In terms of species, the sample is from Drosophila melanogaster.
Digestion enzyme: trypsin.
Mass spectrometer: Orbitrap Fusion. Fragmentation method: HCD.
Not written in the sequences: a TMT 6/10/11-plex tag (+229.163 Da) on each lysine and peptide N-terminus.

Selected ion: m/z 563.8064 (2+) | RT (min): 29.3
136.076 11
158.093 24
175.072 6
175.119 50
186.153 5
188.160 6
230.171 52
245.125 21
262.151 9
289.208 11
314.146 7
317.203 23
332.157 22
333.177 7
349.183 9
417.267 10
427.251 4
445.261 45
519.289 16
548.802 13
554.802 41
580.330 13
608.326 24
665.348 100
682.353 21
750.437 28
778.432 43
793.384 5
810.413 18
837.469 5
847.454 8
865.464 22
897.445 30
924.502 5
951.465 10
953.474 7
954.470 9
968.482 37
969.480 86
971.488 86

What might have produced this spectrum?
  SQYGISSR: very high

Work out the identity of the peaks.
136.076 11 immonium Y
158.093 24 y1-NH3+
175.072 6 internal SS
175.119 50 y1+
186.153 5 none
188.160 6 none
230.171 52 cleaved tag
245.125 21 y2-NH3+
262.151 9 y2+
289.208 11 a1+
314.146 7 none
317.203 23 b1+
332.157 22 y3-NH3+
333.177 7 none
349.183 9 y3+
417.267 10 a2+
427.251 4 b2-H2O+
445.261 45 b2+
519.289 16 y5+
548.802 13 none
554.802 41 precursor-H2O++
580.330 13 a3+
608.326 24 b3+
665.348 100 b4+
682.353 21 y6+
750.437 28 a5+
778.432 43 b5+
793.384 5 y7-NH3+
810.413 18 y7+
837.469 5 a6+
847.454 8 b6-H2O+
865.464 22 b6+
897.445 30 none
924.502 5 none
951.465 10 none
953.474 7 none
954.470 9 none
968.482 37 none
969.480 86 none
971.488 86 none

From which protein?
Protein Obscurin (Obsc, A8DYP0), residues 944 to 951.

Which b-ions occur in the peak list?
b1, b2, b3, b4, b5 and b6.

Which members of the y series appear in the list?
y1, y2, y3, y5, y6 and y7.

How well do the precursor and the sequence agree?
Error in ppm: +0.1 (calculated m/z 563.8063).